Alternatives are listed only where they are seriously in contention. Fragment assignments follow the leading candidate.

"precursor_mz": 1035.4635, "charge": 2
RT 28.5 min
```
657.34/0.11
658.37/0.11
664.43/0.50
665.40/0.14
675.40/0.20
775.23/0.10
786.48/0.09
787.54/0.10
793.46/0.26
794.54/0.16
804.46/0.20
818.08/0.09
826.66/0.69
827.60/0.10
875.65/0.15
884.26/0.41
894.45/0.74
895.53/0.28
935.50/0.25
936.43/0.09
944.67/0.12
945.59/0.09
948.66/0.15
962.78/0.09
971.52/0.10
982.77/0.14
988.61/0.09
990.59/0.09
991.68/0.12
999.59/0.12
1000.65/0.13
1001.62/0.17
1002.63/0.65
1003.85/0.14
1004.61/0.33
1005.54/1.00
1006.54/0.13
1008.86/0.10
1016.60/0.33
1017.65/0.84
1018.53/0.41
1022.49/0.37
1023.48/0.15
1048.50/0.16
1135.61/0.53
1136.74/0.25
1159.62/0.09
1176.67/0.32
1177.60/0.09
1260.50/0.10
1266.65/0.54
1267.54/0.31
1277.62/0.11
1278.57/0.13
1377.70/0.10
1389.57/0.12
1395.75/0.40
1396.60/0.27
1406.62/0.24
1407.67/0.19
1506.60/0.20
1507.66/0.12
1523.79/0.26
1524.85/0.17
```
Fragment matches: 664.43 y6, 793.46 y7, 894.45 y8, 1022.49 y9, 1135.61 y10, 1266.65 y11, 1395.75 y12, 1523.79 y13, 826.66 y14^2, 884.26 y15^2, 948.66 y16^2, 675.40 b6, 804.46 b7, 935.50 b8, 1048.50 b9, 1176.67 b10, 1277.62 b11, 1406.62 b12, 1377.70 y12-18, 657.34 b6-18, 658.37 b6-17, 786.48 b7-18, 1159.62 b10-17, 665.40 y6 isotope, 794.54 y7 isotope, 895.53 y8 isotope, 936.43 b8 isotope, 1023.48 y9 isotope, 1136.74 y10 isotope, 1177.60 b10 isotope, 1267.54 y11 isotope, 1396.60 y12 isotope, 1407.67 b12 isotope, 1524.85 y13 isotope
What it could be:
1. SSEDKQEMLQTEGSQC[Propionamide]AK (prob. 0.70)
2. something else (prob. 0.30)

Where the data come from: The material is from Mus musculus. Recorded for this sample: run type: fraction series; material: brain; extract: whole proteome, in-gel tryptic digest; fraction: 8. Enzyme used for proteolysis: trypsin. Setup: LTQ Orbitrap, CID. Low-resolution MS/MS; allow 0.5 m/z on fragment masses.